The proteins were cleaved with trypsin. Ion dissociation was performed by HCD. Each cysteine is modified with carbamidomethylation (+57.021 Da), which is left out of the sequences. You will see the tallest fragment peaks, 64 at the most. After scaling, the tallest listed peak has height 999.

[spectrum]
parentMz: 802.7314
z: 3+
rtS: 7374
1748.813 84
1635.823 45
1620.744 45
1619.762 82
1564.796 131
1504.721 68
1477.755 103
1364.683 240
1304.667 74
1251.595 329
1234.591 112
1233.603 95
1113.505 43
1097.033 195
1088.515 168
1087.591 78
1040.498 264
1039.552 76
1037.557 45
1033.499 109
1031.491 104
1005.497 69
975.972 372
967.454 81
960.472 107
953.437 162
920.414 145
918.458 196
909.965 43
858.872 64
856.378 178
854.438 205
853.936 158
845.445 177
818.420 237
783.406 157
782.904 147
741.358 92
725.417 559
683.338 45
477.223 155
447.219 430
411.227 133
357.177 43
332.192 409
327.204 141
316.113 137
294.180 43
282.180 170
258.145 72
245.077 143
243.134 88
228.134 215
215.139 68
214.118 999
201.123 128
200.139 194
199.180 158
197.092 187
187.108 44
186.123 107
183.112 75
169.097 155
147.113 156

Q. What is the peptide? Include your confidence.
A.
#1 VNLEDEAASIIYQDREIN[+0.9840]GQK (0.99)

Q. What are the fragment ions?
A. y1 at 147.11, internal-SI-H2O at 183.11, a2 at 186.12, b2-NH3 at 197.09, internal-NL-CO at 200.14, internal-SI at 201.12, b2 at 214.12, internal-LE-CO at 215.14, internal-NL at 228.13, internal-LE at 243.13, internal-ED at 245.08, y2-NH3 at 258.15, internal-DEA at 316.11, b3 at 327.20, y3 at 332.19, internal-NLE at 357.18, y4 at 447.22, y13(2+) at 782.90, y13(2+) iso1 at 783.41, y14(2+) at 818.42, y7 at 845.45, y15(2+) at 853.94, y15(2+) iso1 at 854.44, y16(2+) at 918.46, y8 at 960.47, y17-NH3(2+) at 967.45, y17(2+) at 975.97, y18-H2O(2+) at 1031.49, y18(2+) at 1040.50, y19(2+) at 1097.03, y10 at 1251.60, y11 at 1364.68, y12 at 1477.76, y13 at 1564.80, y14 at 1635.82

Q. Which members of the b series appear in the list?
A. b2 and b3.

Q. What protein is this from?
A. Tail-specific protease (B9G79_13740, A0A1Z3NAS6, Bdellovibrio bacteriovorus), residues 330 to 350.